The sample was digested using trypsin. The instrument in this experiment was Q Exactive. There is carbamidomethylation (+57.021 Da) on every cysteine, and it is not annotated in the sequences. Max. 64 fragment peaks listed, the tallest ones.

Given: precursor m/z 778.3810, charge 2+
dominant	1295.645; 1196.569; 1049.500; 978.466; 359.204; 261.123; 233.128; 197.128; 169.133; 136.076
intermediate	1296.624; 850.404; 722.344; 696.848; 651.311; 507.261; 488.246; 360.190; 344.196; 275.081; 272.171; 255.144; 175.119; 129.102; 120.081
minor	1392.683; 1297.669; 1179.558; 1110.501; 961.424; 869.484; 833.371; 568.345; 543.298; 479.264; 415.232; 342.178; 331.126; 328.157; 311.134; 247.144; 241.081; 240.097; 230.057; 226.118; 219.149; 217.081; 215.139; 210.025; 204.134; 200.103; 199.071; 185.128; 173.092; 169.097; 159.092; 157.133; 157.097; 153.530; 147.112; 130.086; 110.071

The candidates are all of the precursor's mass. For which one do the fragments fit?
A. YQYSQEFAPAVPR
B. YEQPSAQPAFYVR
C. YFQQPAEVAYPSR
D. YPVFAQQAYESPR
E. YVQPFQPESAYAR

Choose D, YPVFAQQAYESPR. b and y ion matches: 4 for A, 3 for B, 5 for C, 16 for D and 4 for E.

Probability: 99%
Explained peaks: 175.119 (y1 +R) | 272.171 (y2 +P) | 359.204 (y3 +S) | 488.246 (y4 +E) | 651.311 (y5 +Y) | 722.344 (y6 +A) | 850.404 (y7 +Q) | 978.466 (y8 +Q) | 1049.500 (y9 +A) | 1196.569 (y10 +F) | 1295.645 (y11 +V) | 1392.683 (y12 +P) | 696.848 (y12++) | 261.123 (b2 +YP) | 360.190 (b3 +V) | 507.261 (b4 +F) | 255.144 (y2-NH3) | 833.371 (y7-NH3) | 342.178 (b3-H2O) | 233.128 (a2) | 479.264 (a4) | 169.133 (int PV-CO) | 197.128 (int PV) | 199.071 (int ES-H2O) | 200.103 (int AQ) | 217.081 (int ES) | 219.149 (int VF-CO) | 247.144 (int VF) | 344.196 (int PVF) | 415.232 (int PVFA) | 120.081 (immonium F) | 136.076 (immonium Y)